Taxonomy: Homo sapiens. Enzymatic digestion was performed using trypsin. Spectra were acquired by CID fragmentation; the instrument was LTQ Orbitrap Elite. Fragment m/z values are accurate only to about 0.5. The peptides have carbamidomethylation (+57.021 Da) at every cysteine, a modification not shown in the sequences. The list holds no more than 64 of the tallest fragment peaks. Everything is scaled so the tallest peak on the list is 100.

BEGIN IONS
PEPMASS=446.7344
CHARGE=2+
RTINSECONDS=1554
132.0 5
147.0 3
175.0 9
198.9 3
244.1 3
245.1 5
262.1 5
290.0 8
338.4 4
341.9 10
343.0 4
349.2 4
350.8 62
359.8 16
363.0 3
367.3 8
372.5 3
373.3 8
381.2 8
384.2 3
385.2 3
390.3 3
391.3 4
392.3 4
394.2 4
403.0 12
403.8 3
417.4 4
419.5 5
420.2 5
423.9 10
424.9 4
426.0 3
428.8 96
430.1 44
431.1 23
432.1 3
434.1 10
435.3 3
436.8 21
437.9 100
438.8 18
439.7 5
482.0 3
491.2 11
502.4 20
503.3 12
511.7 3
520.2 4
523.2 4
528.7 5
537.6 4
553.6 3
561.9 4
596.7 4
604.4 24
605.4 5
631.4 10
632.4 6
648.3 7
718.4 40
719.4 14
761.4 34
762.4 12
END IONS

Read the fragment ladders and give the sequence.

The neutral mass is 891.454 Da for the 2+ precursor at m/z 446.7344.

Reading from the C-terminal end, the y series starts at water plus a proton (19.018):
y1 132.0: +113.0 = L/I
y3 373.3: +241.3 = a gap (could be K/Q + L/I, in either order)
y4 502.4: +129.1 = E
y5 631.4: +129.0 = E
y6 718.4: +87.0 = S
Gap between the last y ion and the whole peptide (MH+): 174.1 = a gap consistent with S + S

Reading the b ions from the N-terminus, with a proton (1.007) as the start:
b2 175.0: +174.0 = a gap consistent with S + S
b3 262.1: +87.1 = S
b4 391.3: +129.2 = E
b5 520.2: +128.9 = E
b6 648.3: +128.1 = K/Q
b7 761.4: +113.1 = L/I
MH+ minus water minus the last b ion: 113.1 = L/I

The steps fix {174.0}SEE(K/Q)LL, where a mass stands for residues that they leave open. L stands for leucine or isoleucine, which have the same mass.

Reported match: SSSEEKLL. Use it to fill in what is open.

174.0: SS, 174.064 by calculation
Calculated mass 891.455 Da; observed 891.454 Da.

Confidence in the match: near certain
Interpreted peaks: 132.0: y1 | 175.0: b2 | 244.1: b3-H2O | 262.1: b3 | 350.8: y6-H2O++ | 359.8: y6++ | 373.3: y3 | 391.3: b4 | 437.9: precursor-H2O++ | 502.4: y4 | 520.2: b5 | 631.4: y5 | 632.4: y5 iso1 | 648.3: b6 | 718.4: y6 | 719.4: y6 iso1 | 761.4: b7 | 762.4: b7 iso1